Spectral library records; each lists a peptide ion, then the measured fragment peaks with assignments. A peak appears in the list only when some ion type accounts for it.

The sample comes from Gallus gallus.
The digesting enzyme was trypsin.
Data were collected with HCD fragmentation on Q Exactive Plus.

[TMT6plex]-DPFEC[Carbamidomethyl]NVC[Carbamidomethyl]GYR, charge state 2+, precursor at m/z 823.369
112.087;9.26 Imm-R-NH3
136.076;34.08 Imm-Y
158.092;19.95 y1-NH3+
175.119;52.35 y1+
230.170;90.10 intact tag
345.197;85.27 b1+
992.437;12.71 b6+
1301.540;100.00 y10+
How sure: 0.99

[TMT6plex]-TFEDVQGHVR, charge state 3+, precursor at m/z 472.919
101.071;12.66 Imm-Q
102.055;11.65 Imm-E
110.071;13.34 Imm-H
120.081;7.08 Imm-F
167.093;3.03 internal GH-CO
175.118;23.58 y1+
195.087;11.33 internal GH
206.126;7.97 y3++
230.169;6.63 intact tag
234.637;3.86 y4++
257.160;3.29 y2-NH3+
274.186;10.59 y2+
290.152;10.02 y5-NH3++
294.155;4.24 internal GHV
323.145;3.09 internal QGH
331.216;14.84 b1+
394.219;4.64 y3-NH3+
411.245;7.79 y3+
450.292;4.98 a2+
451.239;4.43 y4-NH3+
468.266;45.14 y4+
478.285;27.56 b2+
579.297;23.22 y5-NH3+
596.324;32.62 y5+
607.327;22.00 b3+
695.390;4.64 y6+
704.341;4.60 b4-H2O+
722.353;100.00 b4+
810.415;3.02 y7+
821.423;6.21 b5+
How sure: 0.99

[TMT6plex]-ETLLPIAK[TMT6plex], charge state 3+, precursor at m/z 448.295
183.149;53.44 internal LP-CO
211.144;11.45 internal LP
230.170;24.69 intact tag
282.181;2.46 internal PIA
329.228;10.98 y4++
331.217;4.49 a1+
359.212;15.31 b1+
376.275;33.28 y1+
432.263;7.24 a2+
442.250;4.41 b2-H2O+
460.259;66.07 b2+
545.350;24.02 a3+
555.333;8.27 b3-H2O+
560.396;39.08 y3+
573.344;100.00 b3+
657.448;36.60 y4+
686.427;62.75 b4+
How sure: 0.99

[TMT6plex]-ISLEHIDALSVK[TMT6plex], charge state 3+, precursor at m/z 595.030
102.055;2.87 Imm-E
110.071;100.00 Imm-H
229.118;4.15 internal ID
230.170;18.98 intact tag
267.108;2.69 internal EH
300.155;3.59 internal IDA
315.259;1.87 a1+
343.253;5.13 b1+
366.175;2.78 internal HID
376.275;31.01 y1+
396.233;4.60 b5-H2O++
405.239;56.98 b5++
430.285;9.48 b2+
461.780;3.96 b6++
475.343;17.47 y2+
510.288;2.72 b7-H2O++
515.374;3.20 a3+
519.294;60.30 b7++
525.362;2.11 b3-H2O+
543.369;15.10 b3+
554.812;14.20 b8++
562.375;40.94 y3+
644.416;9.12 a4+
645.866;2.32 b10-H2O++
672.411;88.04 b4+
675.458;15.30 y4+
746.495;14.79 y5+
781.476;4.65 a5+
809.468;12.93 b5+
861.522;26.15 y6+
974.605;5.45 y7+
How sure: 0.99